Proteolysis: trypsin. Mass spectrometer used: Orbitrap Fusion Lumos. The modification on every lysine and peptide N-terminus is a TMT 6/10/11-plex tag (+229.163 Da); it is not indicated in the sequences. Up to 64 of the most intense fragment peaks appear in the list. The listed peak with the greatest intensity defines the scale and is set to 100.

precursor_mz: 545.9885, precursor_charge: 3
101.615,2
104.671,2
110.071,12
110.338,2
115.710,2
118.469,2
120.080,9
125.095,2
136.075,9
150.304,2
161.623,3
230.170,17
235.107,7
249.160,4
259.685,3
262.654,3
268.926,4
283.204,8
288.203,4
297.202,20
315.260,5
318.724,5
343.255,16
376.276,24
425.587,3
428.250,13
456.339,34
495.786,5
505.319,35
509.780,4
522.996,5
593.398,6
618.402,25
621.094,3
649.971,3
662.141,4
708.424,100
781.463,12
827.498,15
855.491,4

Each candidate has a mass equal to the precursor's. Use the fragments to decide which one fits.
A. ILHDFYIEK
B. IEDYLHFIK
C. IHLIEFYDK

A.

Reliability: confident
Fragment ions: 376.28 = y1 +K; 505.32 = y2 +E; 618.40 = y3 +I; 781.46 = y4 +Y; 343.26 = b1 +I; 456.34 = b2 +L; 593.40 = b3 +H; 297.20 = b3++; 708.42 = b4 +D; 855.49 = b5 +F; 428.25 = b5++; 509.78 = b6++ +Y; 315.26 = a1; 827.50 = a5; 110.07 = imm(H); 120.08 = imm(F); 136.08 = imm(Y); 230.17 = whole tag